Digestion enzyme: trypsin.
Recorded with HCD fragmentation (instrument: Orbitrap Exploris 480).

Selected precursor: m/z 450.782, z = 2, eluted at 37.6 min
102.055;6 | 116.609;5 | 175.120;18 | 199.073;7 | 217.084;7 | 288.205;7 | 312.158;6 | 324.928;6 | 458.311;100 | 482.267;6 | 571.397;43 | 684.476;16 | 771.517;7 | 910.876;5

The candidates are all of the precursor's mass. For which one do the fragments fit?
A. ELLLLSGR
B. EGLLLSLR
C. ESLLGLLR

The peptide is ESLLGLLR (C).

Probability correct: 0.99
Ions assigned:
- y1+, 175.12
- y2+, 288.21
- y4+, 458.31
- y5+, 571.40
- y6+, 684.48
- y7+, 771.52
- b2+, 217.08
- b2-H2O+, 199.07
- b3-H2O+, 312.16
- b5-H2O+, 482.27
- a1+, 102.06